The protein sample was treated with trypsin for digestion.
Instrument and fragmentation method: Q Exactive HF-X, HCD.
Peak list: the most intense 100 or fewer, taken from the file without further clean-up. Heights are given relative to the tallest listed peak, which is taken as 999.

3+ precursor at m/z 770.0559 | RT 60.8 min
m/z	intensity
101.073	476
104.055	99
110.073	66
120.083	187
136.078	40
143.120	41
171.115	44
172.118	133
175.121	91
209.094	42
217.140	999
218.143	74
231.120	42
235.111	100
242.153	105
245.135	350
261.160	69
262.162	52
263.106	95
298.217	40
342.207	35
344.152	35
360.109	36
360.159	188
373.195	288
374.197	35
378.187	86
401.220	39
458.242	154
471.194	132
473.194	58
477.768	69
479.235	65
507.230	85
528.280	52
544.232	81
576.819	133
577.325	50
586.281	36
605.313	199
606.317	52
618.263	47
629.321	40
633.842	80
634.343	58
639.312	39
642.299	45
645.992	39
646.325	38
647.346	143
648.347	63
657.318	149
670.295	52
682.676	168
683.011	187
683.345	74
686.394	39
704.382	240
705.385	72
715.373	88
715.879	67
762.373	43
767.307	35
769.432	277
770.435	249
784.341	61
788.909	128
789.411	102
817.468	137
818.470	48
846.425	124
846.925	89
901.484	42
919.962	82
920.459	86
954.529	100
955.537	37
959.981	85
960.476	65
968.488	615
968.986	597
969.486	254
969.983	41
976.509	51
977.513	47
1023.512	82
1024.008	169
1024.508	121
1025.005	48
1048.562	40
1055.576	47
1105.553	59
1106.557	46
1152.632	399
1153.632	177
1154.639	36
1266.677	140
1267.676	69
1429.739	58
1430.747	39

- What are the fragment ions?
  101.073 [Q immonium], 104.055 [M immonium], 110.073 [H immonium], 120.083 [F immonium], 136.078 [Y immonium], 175.121 [y1], 217.140 [a2], 218.143 [a2 iso1], 235.111 [internal FD-CO], 242.153 [internal IQ], 245.135 [b2], 263.106 [internal FD], 360.159 [internal PFD], 373.195 [b3], 374.197 [b3 iso1], 401.220 [y3], 458.242 [y4], 477.768 [y8^2], 507.230 [internal PFDF], 576.819 [y10^2], 577.325 [y10^2 iso1], 605.313 [y5], 606.317 [y5 iso1], 633.842 [y11^2], 634.343 [y11^2 iso1], 645.992 [y16^3], 646.325 [y16^3 iso1], 670.295 [internal PFDFY], 704.382 [y6], 705.385 [y6 iso1], 715.373 [y12^2], 715.879 [y12^2 iso1], 784.341 [internal PFDFYN], 788.909 [y13^2], 789.411 [y13^2 iso1], 817.468 [y7], 818.470 [y7 iso1], 846.425 [y14^2], 846.925 [y14^2 iso1], 919.962 [y15^2], 920.459 [y15^2 iso1], 954.529 [y8], 955.537 [y8 iso1], 959.981 [y16-NH3^2], 960.476 [y16-NH3^2 iso1], 968.488 [y16^2], 968.986 [y16^2 iso1], 969.486 [y16^2 iso2], 969.983 [y16^2 iso3], 1023.512 [y17-H2O^2], 1024.008 [y17-NH3^2], 1024.508 [y17-NH3^2 iso1], 1025.005 [y17-NH3^2 iso2], 1055.576 [y9], 1152.632 [y10], 1153.632 [y10 iso1], 1154.639 [y10 iso2], 1266.677 [y11], 1267.676 [y11 iso1], 1429.739 [y12], 1430.747 [y12 iso1]

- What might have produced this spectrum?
  MIQPFDFYNPTHIVFGPER [0.99]
Probably mixed in: VMFLFTNPTDVVR (2+, m/z 769.92): 231.120 [b2], 378.187 [b3], 686.394 [y6], 901.484 [y8], 1048.562 [y9]